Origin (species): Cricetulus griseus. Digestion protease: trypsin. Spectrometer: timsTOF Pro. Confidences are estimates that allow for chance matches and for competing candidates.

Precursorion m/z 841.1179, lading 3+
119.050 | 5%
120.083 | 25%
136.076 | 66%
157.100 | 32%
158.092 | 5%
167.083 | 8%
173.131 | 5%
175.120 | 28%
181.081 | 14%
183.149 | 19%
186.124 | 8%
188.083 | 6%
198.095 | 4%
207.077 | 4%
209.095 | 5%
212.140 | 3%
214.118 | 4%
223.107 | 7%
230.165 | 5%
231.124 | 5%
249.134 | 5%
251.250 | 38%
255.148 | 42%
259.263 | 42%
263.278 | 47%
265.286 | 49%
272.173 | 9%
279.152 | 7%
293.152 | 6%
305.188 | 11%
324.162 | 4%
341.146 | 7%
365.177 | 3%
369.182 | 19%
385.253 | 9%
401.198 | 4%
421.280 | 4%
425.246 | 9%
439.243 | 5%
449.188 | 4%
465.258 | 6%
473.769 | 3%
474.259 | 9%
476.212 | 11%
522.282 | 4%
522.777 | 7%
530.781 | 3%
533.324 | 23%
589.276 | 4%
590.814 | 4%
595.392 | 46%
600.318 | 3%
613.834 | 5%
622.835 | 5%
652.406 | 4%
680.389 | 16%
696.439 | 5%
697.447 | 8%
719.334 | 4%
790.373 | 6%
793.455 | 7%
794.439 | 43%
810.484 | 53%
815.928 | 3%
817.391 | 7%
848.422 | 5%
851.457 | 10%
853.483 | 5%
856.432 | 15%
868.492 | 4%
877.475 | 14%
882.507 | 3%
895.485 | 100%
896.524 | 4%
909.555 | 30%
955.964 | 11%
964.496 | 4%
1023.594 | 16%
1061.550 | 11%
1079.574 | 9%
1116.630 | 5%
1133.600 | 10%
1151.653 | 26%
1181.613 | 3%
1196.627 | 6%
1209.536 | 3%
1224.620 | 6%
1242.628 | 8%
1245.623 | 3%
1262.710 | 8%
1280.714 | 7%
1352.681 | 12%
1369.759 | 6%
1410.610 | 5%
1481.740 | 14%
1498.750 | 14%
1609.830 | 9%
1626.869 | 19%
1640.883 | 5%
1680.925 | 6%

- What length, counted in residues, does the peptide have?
  Peptide length = 19 residues.

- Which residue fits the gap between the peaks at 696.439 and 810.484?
  The match is asparagine (N): gap 114.045, residue mass 114.043.

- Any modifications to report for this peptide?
  Yes. The peptide carries the following: a TMTpro tag on the N-terminus.

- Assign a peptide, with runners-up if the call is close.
  [TMTpro]-LDFNTPSYQQNVNTPILPR
P(correct): 99%

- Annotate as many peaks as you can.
  - imm F, 120.083
- imm Y, 136.076
- y1-NH3, 158.092
- y1, 175.120
- internal NV-CO, 186.124
- internal NV, 214.118
- y2-NH3, 255.148
- y2, 272.173
- y3, 385.253
- internal PILP, 421.280
- internal PSYQ, 476.212
- b2, 533.324
- y5, 595.392
- a3, 652.406
- b3, 680.389
- y6, 696.439
- y7-NH3, 793.455
- b4, 794.439
- y7, 810.484
- b5-H2O, 877.475
- b5, 895.485
- y8, 909.555
- y9, 1023.594
- b7-H2O, 1061.550
- b7, 1079.574
- y10, 1151.653
- b8-H2O, 1224.620
- b8, 1242.628
- b9-H2O, 1352.681
- b10-NH3, 1481.740
- b10, 1498.750
- y14-NH3, 1609.830
- y14, 1626.869

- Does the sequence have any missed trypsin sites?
  None present.